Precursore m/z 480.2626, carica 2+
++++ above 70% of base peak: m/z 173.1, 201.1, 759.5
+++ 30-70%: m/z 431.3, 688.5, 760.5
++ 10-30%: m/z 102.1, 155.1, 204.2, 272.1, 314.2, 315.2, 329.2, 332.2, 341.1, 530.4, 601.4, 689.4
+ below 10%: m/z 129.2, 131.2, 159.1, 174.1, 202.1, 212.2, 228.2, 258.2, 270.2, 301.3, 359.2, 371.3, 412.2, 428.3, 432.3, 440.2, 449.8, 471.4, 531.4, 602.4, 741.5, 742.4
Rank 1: AEASAVVQGK (prob. 0.99)
Formula: C40H70N12O15
Calculated monoisotopic mass: 958.5084 Da
Precursor error: +2.4 ppm
Matched intensity: 84%
Backbone bonds with an ion: 7 of 9
Protein: Copper amine oxidase domain protein (Ccel_1718, B8I2S6)
Protein's organism: Ruminiclostridium cellulolyticum
Stretches of unproven order: A1-E2, G9-K10
Peak labels: y1-H2O (129.2), a2 (173.1), b2 (201.1), y2 (204.2), b3 (272.1), y6++ (301.3), y3-H2O (314.2), y3-NH3 (315.2), y3 (332.2), b4-H2O (341.1), b4 (359.2), b5-H2O (412.2), y4 (431.3), y4 M+1 (432.3), precursor-H2O++ (471.4), y5 (530.4), y5 M+1 (531.4), y6 (601.4), y6 M+1 (602.4), y7 (688.5), y7 M+1 (689.4), y8-H2O (741.5), y8 (759.5), y8 M+1 (760.5)

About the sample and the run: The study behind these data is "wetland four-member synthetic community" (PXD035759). Conditions of this sample: organism: Ruminiclostridium cellulolyticum + Desulfovibrio vulgaris + Methanospirillum hungatei + Methanosaeta concilii; strain: H10 + Hildenborough + JF-1 + GP6; material: cells (quad-culture cell pellet); medium: modified VM medium with 10 g/L cellulose. Proteolysis was carried out with trypsin. Spectra from LTQ Orbitrap Elite, fragmentation method HCD. Expect fragment mass errors of up to 0.5 m/z.